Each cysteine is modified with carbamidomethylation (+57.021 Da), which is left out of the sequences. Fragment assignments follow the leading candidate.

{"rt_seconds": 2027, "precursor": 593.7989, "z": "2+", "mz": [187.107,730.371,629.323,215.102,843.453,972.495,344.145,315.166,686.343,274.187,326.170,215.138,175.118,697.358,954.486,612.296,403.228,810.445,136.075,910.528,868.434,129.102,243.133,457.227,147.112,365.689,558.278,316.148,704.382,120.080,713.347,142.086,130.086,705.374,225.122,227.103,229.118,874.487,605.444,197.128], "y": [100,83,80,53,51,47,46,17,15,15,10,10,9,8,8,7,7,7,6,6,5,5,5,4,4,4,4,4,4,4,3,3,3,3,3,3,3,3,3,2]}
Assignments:
m/z 175.118: y1
m/z 274.187: y2
m/z 403.228: y3
m/z 629.323: y5
m/z 315.166: y5^2
m/z 730.371: y6
m/z 365.689: y6^2
m/z 843.453: y7
m/z 972.495: y8
m/z 215.102: b2
m/z 344.145: b3
m/z 457.227: b4
m/z 558.278: b5
m/z 612.296: y5-17
m/z 713.347: y6-17
m/z 954.486: y8-18
m/z 187.107: a2
m/z 316.148: a3
m/z 197.128: internal-IT-18
m/z 215.138: internal-IT
m/z 225.122: internal-EI-18
m/z 227.103: internal-PE
m/z 229.118: internal-VE
m/z 243.133: internal-EI
Possible identities:
#1 DVEITPEEVR (0.99)
Chemical formula: C50H83N13O20
Calculated monoisotopic mass: 1185.5877 Da
Bonds covered: 7 of 9
From protein: PpiC-type peptidyl-prolyl cis-trans isomerase (Fjoh_1949, A5FII5)
Species: Flavobacterium johnsoniae
Measured neutral mass: 1185.583 Da
Stretches of unproven order: D1-V2, P6-E7

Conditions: The biological material was derived from Flavobacterium johnsoniae UW101. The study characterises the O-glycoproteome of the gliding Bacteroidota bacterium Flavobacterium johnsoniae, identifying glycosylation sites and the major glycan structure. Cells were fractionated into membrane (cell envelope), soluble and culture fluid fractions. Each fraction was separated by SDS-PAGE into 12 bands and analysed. Sample conditions: strain: UW101; extract: SDS-PAGE gel bands, trypsin digest. The enzyme used for digestion was trypsin. The spectra were recorded on Orbitrap Fusion Lumos.